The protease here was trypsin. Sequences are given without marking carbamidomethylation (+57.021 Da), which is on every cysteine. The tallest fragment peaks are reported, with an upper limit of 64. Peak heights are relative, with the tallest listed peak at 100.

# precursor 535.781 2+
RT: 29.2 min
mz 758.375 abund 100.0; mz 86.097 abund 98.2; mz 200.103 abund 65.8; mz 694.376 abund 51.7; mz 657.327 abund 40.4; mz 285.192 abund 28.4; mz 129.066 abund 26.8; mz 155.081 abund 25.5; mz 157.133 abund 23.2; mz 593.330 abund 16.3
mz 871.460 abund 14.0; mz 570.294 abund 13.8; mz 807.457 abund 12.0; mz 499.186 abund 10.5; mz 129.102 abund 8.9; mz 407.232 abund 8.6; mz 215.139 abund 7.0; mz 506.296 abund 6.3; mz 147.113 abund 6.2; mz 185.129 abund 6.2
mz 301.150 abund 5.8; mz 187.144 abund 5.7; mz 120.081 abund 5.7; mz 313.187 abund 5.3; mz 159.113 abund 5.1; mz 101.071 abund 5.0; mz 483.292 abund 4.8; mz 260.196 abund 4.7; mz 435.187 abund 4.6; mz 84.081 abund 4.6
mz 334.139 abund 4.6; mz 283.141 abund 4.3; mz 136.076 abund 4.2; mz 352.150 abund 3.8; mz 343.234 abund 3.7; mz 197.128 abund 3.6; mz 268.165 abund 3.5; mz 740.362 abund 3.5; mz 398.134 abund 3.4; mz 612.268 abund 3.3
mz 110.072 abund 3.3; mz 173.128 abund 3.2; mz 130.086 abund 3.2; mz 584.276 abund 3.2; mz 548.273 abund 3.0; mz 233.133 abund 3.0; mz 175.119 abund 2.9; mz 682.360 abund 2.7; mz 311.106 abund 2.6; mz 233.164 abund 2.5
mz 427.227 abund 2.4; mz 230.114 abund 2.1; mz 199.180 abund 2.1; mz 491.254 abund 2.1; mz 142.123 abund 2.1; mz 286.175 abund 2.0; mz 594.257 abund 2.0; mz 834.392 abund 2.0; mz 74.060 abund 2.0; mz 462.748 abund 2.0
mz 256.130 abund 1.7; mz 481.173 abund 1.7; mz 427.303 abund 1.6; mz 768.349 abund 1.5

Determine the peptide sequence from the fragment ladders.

From precursor m/z 535.781 and charge 2+, the neutral mass comes to 1069.547 Da.

Beginning at water plus a proton (19.018), read the y ions from the C-terminus:
y1 147.113: +128.095 = K
y2 260.196: +113.083 = L/I
y3 407.232: +147.036 = M(+15.99)
y4 570.294: +163.062 = Y
y5 657.327: +87.033 = S
y6 758.375: +101.048 = T
y7 871.460: +113.085 = L/I
Mass difference, last y ion to MH+: 199.09 = a gap consistent with A + Q

b series, read from the N-terminus, starting from a proton (1.007):
b 129.066: +128.059 = a gap consistent with Q, or A + G
b 200.103: +71.037 = A
b 313.187: +113.084 = L/I

Result: [128.059 Da]ALTSYM[Oxidation]LK, incomplete where a mass is shown. L is written for L/I.

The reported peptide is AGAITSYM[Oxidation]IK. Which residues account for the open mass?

- AG: calculated 128.059, observed 128.059
Total: 1069.548 Da calculated, 1069.547 Da from the precursor.

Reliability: secure
Assignments: 147.113 = y1 | 260.196 = y2 | 407.232 = y3 | 570.294 = y4 | 657.327 = y5 | 758.375 = y6 | 871.460 = y7 | 129.066 = b2 | 200.103 = b3 | 313.187 = b4 | 129.102 = y1-18 | 130.086 = y1-17 | 343.234 = y3-64 | 506.296 = y4-64 | 593.330 = y5-64 | 694.376 = y6-64 | 740.362 = y6-18 | 807.457 = y7-64 | 427.227 = y7-18(2+) | 462.748 = y8-18(2+) | 491.254 = y9-18(2+) | 101.071 = a2 | 285.192 = a4 | 157.133 = int(AI-28) | 185.129 = int(AI) | 187.144 = int(IT-28) | 197.128 = int(IT-18) | 215.139 = int(IT) | 268.165 = int(AIT-18) | 286.175 = int(AIT) | 311.106 = int(YM[Oxidation]) | 334.139 = int(TSY-18) | 352.150 = int(TSY) | 398.134 = int(SYM[Oxidation]) | 499.186 = int(TSYM[Oxidation]) | 74.060 = imm(T) | 84.081 = imm(K-17) | 86.097 = imm(L/I) | 136.076 = imm(Y)